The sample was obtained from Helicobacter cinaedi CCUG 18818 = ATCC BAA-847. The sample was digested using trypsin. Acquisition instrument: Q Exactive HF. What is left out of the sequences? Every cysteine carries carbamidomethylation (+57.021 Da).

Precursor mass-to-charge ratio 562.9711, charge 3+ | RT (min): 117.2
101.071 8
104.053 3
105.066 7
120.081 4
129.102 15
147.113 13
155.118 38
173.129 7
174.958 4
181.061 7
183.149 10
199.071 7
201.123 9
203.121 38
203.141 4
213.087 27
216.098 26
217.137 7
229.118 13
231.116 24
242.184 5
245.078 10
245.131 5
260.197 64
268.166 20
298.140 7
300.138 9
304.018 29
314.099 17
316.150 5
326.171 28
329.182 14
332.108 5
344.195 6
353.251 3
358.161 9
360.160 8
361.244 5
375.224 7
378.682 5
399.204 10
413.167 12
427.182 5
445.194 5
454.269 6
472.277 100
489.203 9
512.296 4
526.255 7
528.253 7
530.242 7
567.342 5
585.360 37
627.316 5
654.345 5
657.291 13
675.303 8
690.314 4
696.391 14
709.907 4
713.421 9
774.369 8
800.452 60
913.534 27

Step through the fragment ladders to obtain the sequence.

Precursor m/z 562.9711, charge 3+, neutral mass 1685.891 Da.

y series from the C-terminal end, starting value H2O + H+ (19.018):
y1 147.113: +128.095 = K
y2 260.197: +113.084 = L/I
y3 375.224: +115.027 = D
y4 472.277: +97.053 = P
y5 585.360: +113.083 = L/I
y6 713.421: +128.061 = Q
y7 800.452: +87.031 = S
y8 913.534: +113.082 = L/I
Going from the last y ion to the whole peptide (MH+): 773.36 = a gap, not read here

b ladder as read from the N-terminus, with a proton (1.007) as the base:
b2 231.116: +230.109 = possibly E + T, or M + V
b 675.303: +444.187 = a gap, not read here
b 774.369: +99.066 = V

These singly charged ions give only part of the sequence: [gap 230.109][gap 444.187]VLSQLPDLK. Each L may be isoleucine.

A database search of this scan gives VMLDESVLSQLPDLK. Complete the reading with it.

- VM: calculated 230.109, observed 230.109
- LDES: calculated 444.186, observed 444.187
The whole peptide comes to 1685.891 Da, against 1685.891 measured.

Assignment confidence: near certain
Peak annotations: 101.07 is imm(Q), 104.05 is imm(M), 129.10 is y1-H2O+, 147.11 is y1+, 173.13 is internal LS-CO, 201.12 is internal LS, 203.12 is a2+, 213.09 is internal PD, 216.10 is internal SQ, 217.14 is internal ML-CO, 229.12 is internal LD, 231.12 is b2+, 242.18 is y2-H2O+, 245.08 is internal DE, 245.13 is internal ML, 260.20 is y2+, 298.14 is internal ESV-H2O, 314.10 is internal DES-H2O, 316.15 is internal ESV, 326.17 is internal LPD, 329.18 is internal LSQ, 332.11 is internal DES, 358.16 is internal LDE, 360.16 is internal MLD, 375.22 is y3+, 445.19 is internal LDES, 454.27 is y4-H2O+, 472.28 is y4+, 489.20 is internal MLDE, 585.36 is y5+, 657.29 is b6-H2O+, 675.30 is b6+, 696.39 is y6-NH3+, 713.42 is y6+, 774.37 is b7+, 800.45 is y7+, 913.53 is y8+